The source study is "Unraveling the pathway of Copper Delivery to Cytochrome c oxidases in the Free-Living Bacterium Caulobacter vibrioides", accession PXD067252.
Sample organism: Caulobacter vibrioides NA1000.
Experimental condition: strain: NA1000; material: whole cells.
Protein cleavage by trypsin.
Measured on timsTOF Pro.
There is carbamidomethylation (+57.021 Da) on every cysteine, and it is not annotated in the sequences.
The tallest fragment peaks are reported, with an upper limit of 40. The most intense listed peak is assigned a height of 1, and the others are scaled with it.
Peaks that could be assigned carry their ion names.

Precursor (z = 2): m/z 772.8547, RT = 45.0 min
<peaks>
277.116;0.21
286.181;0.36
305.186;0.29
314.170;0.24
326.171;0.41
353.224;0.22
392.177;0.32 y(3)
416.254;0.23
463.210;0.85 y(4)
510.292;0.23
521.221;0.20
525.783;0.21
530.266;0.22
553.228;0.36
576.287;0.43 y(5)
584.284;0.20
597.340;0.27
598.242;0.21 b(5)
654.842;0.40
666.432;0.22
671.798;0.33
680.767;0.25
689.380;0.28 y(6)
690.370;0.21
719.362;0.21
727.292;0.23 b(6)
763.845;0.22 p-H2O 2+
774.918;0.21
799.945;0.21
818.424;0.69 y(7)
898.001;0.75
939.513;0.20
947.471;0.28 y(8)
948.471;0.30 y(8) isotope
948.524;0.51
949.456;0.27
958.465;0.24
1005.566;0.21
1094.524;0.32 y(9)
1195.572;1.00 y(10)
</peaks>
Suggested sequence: N(deam)AYTFEELLACGR
Probability correct: 0.95
Mods: deamidation on N1
Calculated mass: 1543.6977 Da
Explained intensity: 39%
Bond coverage: 8 of 12
Source protein: 3-hydroxydecanoyl-[acyl-carrier-protein] dehydratase (fabA, B8GVZ8)
Location: 4-16
Species: Caulobacter vibrioides
Stretches of unproven order: N1-Y3, C11-R13